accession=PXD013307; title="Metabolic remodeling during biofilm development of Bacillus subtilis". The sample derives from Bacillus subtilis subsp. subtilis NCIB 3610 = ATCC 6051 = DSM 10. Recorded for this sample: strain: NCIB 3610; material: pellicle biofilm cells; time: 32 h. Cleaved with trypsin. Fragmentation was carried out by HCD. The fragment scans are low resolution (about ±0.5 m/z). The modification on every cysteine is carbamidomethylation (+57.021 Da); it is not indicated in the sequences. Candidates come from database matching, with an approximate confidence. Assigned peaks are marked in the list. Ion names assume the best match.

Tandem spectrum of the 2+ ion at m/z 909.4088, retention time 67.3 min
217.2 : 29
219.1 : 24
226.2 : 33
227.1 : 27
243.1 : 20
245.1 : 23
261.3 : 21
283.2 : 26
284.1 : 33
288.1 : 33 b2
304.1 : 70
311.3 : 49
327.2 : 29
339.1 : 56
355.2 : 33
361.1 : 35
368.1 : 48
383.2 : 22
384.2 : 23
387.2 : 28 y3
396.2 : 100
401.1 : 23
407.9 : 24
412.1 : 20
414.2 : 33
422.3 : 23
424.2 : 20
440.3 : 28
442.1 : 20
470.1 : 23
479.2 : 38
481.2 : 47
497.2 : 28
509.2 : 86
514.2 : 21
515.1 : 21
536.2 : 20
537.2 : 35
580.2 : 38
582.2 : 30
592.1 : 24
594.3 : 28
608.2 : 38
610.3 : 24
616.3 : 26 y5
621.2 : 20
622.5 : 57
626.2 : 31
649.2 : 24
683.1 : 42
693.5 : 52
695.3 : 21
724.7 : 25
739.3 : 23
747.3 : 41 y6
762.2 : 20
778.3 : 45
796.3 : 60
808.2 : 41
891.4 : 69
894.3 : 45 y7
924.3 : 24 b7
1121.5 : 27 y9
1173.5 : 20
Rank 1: (+42.01)-MNM(+15.99)DFNLFMNDIVR
Reliability: 60%
Other contenders: (+42.01)-M(+15.99)NMDFNLFMNDIVR (30%)
Source protein: Bacilliredoxin BrxB (brxB, P54534)
Species: Bacillus subtilis